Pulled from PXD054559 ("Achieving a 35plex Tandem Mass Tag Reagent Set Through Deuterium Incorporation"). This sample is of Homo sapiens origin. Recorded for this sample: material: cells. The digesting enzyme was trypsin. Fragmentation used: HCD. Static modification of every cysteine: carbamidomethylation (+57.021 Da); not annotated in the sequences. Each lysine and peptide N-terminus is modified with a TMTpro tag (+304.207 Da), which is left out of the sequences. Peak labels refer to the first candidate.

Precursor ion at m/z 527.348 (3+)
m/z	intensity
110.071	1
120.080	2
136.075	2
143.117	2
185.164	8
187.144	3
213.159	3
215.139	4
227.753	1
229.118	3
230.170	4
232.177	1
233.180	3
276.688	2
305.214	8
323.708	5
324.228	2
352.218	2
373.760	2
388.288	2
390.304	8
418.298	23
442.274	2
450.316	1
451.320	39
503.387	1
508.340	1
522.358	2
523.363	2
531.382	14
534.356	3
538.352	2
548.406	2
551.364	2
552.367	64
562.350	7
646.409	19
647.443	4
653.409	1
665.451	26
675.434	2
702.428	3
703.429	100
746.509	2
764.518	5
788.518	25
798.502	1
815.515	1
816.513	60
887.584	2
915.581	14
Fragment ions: 451.320 is y1, 552.367 is y2, 276.688 is y2(2+), 665.451 is y3, 764.518 is y4, 418.298 is b1, 531.382 is b2, 646.409 is b3, 703.429 is b4, 816.513 is b5, 915.581 is b6, 534.356 is y2-H2O, 647.443 is y3-H2O, 324.228 is y3-H2O(2+), 746.509 is y4-H2O, 373.760 is y4-H2O(2+), 798.502 is b5-H2O, 390.304 is a1, 503.387 is a2, 675.434 is a4, 788.518 is a5, 887.584 is a6, 185.164 is int IV-CO, 187.144 is int LT-CO, 213.159 is int IV, 215.139 is int LT, 229.118 is int ID, 305.214 is cleaved tag
Suggested sequence: LIDGIVLTK
How sure: 0.99
Formula: C61[13C]14H132N12[15N]4O19; Theoretical neutral mass: 1579.0206 Da; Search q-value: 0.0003; Organism: Homo sapiens; Measured neutral mass: 1579.022 Da; Order taken from the database: none